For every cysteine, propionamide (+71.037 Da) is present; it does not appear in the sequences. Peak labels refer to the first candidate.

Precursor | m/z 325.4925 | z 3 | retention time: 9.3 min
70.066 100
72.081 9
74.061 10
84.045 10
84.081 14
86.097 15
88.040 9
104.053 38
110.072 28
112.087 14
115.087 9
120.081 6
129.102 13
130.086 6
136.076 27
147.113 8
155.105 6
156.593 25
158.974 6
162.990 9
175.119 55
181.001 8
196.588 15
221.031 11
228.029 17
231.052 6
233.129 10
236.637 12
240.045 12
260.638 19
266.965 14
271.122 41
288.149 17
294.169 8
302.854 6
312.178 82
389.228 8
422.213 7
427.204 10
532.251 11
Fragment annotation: {"imm(P)": 70.07, "y_2": 312.18, "y_1": 175.12, "b_2-NH3": 271.12, "imm(M)": 104.05, "imm(H)": 110.07, "imm(Y)": 136.08, "y_2^2": 156.59, "b_2": 288.15, "imm(R-NH3)": 112.09, "int. RPYN(deam)": 532.25, "y_3": 427.20, "y_2-H2O": 294.17, "y_6^2": 422.21}
Match: MRPYN(deam)HR
Confidence: high
Modified residues: deamidation on N5 | Formula: C41H63N15O11S | Error: +0.5 ppm | Bond coverage: 5 of 6 | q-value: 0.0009 | Source protein: Tenascin-R (TNR, Q92752) | Location: 1340-1346 | Measured neutral mass: 973.456 Da | Order not shown by the fragments: P3-Y4

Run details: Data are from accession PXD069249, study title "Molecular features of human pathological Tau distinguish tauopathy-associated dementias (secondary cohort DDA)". This one is from Homo sapiens. Sample conditions: material: brain tissue, Brodmann area 39; extract: sarkosyl-insoluble fraction; clinical group: corticobasal degeneration. The protease used was trypsin. Acquired on Q Exactive HF with HCD.